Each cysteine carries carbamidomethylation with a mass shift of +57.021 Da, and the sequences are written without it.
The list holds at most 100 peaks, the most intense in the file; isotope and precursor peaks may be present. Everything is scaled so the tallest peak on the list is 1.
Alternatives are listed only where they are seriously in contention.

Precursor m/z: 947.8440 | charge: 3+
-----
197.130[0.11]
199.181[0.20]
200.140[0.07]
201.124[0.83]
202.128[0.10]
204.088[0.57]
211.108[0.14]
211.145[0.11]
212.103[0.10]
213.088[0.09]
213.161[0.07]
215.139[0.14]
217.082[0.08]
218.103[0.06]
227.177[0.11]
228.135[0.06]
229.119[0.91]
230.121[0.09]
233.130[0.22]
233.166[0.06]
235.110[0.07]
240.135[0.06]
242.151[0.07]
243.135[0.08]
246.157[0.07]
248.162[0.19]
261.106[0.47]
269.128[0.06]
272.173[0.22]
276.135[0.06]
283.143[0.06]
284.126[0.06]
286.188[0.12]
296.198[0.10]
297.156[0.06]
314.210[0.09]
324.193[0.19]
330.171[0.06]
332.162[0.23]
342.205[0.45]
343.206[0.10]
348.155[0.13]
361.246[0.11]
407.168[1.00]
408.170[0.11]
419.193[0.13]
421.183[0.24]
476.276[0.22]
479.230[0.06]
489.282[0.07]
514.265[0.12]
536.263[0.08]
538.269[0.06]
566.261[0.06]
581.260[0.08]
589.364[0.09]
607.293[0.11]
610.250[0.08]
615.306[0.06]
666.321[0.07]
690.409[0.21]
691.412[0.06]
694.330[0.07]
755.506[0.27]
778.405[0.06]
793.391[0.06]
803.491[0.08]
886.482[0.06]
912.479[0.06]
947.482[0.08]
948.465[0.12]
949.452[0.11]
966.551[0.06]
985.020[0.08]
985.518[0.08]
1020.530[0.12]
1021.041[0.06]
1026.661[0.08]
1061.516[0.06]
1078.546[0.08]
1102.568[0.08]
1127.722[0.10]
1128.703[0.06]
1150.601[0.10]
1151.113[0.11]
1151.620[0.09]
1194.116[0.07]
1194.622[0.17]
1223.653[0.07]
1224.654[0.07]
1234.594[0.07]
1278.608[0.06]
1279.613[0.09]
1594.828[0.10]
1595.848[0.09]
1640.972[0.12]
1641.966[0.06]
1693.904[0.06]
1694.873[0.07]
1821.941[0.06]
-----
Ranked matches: {"EVLISPYAFGAVNEKEQYITIDLTK": "near certain, 99%"}
Formula: C131H205N29O41
Monoisotopic mass: 2840.4848 Da
Intensity explained: 44%
Bonds covered: 16 of 24
Protein match: PRC-barrel domain protein (KsCSTR_04220, Q1PXQ6)
Neutral mass: 2840.510 Da
Order not shown by the fragments: E1-V2, P6-A8, G10-A11, N13-K15, E16-Q17, T24-K25
Explained peaks:
y2 248.16
y3 361.25
y4 476.28
y5 589.36
y6 690.41
y7 803.49
y8 966.55
y10 1223.65
y13 1594.83
y14 1693.90
y16 1821.94
y17++ 985.02
y20++ 1150.60
y21++ 1194.12
b2 229.12
b3 342.21
b9 1020.53
b2-H2O 211.11
b3-H2O 324.19
a2 201.12
a3 314.21
int. GAV 228.14
int. AFG 276.14
int. PYA 332.16
int. SPY 348.16
int. SPYA 419.19
int. PYAF 479.23
int. PYAFGA 607.29
a2 13C 202.13
b2 13C 230.12
b3 13C 343.21
y6 13C 691.41
y17++ 13C 985.52
y20++ 13C 1151.11
y20++ 13C2 1151.62
y21++ 13C 1194.62
y10 13C 1224.65

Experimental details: The study covers Candidatus Kuenenia stuttgartensis and Candidatus Brocadia sapporoensis. Recorded for this sample: material: enrichment culture biomass. Enzymatic digestion was performed using trypsin. Instrument = Q Exactive; fragmentation = HCD.